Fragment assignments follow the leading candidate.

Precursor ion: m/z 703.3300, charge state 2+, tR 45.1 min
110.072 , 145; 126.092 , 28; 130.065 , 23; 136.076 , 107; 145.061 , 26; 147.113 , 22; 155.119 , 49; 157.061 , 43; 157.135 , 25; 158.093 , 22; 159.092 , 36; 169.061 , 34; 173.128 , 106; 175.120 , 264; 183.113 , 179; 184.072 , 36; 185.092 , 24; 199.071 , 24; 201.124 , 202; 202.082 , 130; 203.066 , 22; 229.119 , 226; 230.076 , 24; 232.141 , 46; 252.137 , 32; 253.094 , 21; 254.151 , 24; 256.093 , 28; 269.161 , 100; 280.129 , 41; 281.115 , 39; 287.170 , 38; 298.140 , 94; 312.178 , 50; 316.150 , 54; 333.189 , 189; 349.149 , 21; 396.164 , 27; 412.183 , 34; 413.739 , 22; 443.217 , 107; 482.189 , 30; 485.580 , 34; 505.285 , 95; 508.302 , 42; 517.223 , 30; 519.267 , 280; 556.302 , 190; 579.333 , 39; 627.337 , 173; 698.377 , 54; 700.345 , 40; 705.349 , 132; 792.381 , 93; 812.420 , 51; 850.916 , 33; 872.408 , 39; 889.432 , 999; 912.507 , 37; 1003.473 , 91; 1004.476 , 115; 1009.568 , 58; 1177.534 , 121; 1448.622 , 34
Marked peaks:
- 158.09: y1-NH3
- 159.09: immonium W
- 175.12: y1
- 184.07: internal SN-H2O
- 185.09: internal PS
- 201.12: a2
- 202.08: internal SN
- 203.07: internal DS
- 229.12: b2
- 232.14: y2
- 298.14: b3-H2O
- 316.15: b3
- 333.19: y3
- 517.22: b5
- 519.27: y4
- 705.35: y5
- 792.38: y6
- 872.41: y7-NH3
- 889.43: y7
- 1003.47: y8
- 1004.48: y8 M+1
- 1177.53: y10
Peptide matches:
1. LDSSNPSWWTGR | firm
Share of listed intensity explained: 58%; Bond coverage: 10 of 11; Observed mass: 1404.645 Da; Stretches of unproven order: L1-D2

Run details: Derived from Homo sapiens. Fragment ions were generated by HCD.